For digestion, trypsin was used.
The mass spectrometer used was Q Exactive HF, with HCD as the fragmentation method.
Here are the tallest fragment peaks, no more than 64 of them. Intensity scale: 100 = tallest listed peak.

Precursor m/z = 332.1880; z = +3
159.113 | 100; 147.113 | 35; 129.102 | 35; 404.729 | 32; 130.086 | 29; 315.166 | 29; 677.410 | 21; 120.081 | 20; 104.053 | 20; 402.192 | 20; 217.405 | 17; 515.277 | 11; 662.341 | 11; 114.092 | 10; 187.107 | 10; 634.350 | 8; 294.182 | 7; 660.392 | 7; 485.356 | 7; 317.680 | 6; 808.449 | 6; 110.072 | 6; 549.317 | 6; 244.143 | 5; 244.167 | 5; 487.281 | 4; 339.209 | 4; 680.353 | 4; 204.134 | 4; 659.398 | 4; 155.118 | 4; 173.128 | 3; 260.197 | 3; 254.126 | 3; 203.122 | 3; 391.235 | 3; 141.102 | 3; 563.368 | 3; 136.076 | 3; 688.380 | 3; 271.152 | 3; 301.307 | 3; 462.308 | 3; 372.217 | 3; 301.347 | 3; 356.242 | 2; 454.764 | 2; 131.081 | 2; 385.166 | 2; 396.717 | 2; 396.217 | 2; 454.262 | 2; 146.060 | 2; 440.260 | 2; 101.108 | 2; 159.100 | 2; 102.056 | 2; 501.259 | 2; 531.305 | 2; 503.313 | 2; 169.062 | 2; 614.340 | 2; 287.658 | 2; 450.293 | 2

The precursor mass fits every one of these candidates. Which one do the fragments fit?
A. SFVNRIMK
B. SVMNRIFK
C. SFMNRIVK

B, sequence SVMNRIFK.

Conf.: almost certain
Explained peaks:
159.113 a2
147.113 y1
129.102 y1-H2O
404.729 y6++
130.086 y1-NH3
677.410 y5
120.081 imm F
104.053 imm M
402.192 int. MNR
515.277 int. MNRI
187.107 b2
294.182 y2
808.449 y6
339.209 y5++
204.134 y3++
563.368 y4
271.152 int. NR
396.717 y6-NH3++ isotope
396.217 y6-NH3++
454.262 y7++
101.108 imm K
501.259 int. VMNR
531.305 int. NRIF